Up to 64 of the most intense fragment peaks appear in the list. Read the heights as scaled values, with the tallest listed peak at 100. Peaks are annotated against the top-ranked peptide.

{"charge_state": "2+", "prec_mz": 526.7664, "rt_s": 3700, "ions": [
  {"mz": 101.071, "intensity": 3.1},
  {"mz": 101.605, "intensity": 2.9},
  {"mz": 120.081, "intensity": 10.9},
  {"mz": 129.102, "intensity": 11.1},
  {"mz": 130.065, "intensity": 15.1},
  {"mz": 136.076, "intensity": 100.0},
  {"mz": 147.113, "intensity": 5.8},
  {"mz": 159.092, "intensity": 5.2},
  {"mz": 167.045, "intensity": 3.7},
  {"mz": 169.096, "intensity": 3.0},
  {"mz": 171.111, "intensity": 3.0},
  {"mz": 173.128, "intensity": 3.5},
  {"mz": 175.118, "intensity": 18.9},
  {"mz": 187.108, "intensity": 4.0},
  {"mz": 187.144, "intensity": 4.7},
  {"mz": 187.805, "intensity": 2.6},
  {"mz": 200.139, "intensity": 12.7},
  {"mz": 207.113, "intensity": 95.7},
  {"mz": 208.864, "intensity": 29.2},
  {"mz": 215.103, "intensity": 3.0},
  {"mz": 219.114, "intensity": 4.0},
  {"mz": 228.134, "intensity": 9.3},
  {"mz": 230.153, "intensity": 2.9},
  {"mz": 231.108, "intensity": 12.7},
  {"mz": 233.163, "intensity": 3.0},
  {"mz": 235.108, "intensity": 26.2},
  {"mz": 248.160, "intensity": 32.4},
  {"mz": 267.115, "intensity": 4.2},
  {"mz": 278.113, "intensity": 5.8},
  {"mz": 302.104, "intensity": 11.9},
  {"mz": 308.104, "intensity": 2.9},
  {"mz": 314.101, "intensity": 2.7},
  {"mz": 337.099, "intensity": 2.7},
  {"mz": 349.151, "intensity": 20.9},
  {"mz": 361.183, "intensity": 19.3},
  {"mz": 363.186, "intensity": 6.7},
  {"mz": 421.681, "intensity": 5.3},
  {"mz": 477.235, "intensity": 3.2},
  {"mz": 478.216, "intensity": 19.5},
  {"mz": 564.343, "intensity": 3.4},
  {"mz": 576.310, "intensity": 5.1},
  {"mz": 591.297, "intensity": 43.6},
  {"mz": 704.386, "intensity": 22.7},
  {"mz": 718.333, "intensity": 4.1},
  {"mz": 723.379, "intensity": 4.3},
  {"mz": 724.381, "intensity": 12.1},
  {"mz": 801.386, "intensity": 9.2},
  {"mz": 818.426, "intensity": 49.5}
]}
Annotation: 129.102 is y1-18, 136.076 is immonium Y, 147.113 is y1, 200.139 is int. NL-28, 207.113 is a2, 228.134 is int. NL, 230.153 is y2-18, 235.108 is b2, 248.160 is y2, 278.113 is int. YN, 349.151 is b3, 363.186 is y3, 478.216 is y4, 591.297 is y5, 704.386 is y6, 818.426 is y7
Possible peptides: {"AYNLLDDTK": 0.99}
Molecular formula: C46H73N11O17 | Precursor error: -0.3 ppm | Matched intensity: 68% | Bonds covered: 7 of 8 | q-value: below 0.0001 | Protein's organism: Liquorilactobacillus hordei

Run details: Experimental condition: organism: Liquorilactobacillus hordei; strain: TMW 1.1822; material: whole culture cells; treatment: none (single culture); time: 10 hour; medium: water kefir medium. Enzyme used for proteolysis: trypsin. The spectra come from Q Exactive HF, and fragmentation was by HCD.